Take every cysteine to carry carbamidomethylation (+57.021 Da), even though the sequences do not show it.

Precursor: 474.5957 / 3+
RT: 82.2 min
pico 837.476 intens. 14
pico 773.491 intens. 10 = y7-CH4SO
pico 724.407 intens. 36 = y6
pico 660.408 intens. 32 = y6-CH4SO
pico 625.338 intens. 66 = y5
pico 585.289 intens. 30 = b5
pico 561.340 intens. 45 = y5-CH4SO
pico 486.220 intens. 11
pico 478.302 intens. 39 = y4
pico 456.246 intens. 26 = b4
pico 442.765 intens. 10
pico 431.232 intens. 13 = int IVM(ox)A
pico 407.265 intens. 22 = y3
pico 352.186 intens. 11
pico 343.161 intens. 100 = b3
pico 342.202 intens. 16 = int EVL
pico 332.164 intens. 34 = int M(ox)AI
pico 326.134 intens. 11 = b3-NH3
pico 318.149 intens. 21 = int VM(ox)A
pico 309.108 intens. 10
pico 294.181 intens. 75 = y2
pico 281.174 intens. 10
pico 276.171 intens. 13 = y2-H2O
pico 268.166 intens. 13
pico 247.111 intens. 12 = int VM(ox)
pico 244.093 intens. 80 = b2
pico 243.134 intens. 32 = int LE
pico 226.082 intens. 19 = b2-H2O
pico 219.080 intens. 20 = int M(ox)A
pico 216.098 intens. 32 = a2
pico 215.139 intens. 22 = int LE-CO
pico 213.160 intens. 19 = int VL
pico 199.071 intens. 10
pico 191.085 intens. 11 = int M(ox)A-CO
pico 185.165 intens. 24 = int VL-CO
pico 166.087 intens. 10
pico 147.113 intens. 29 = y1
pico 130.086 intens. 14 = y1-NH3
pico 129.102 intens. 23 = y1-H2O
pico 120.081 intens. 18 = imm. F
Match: NEVLEIVM(ox)AIFK
Estimated confidence: very high, 99%
Mods: oxidation on M8; Precursor mass error: +1.2 ppm; Matched intensity: 90%; Backbone bonds with an ion: 10 of 11; Protein: Recoverin (RCVRN, P35243); Residues: 120-131; Species: Homo sapiens; Order taken from the database: N1-E2

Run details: Organism: Homo sapiens. The sample: clinical group: histologically normal; time: adult; material: retina; extract: SDS-PAGE gel protein fractionation; method: gel fractionation, LTQ Orbitrap Elite; fraction: 20. Peptides were produced with trypsin as the protease. The peptide ions were fragmented by HCD.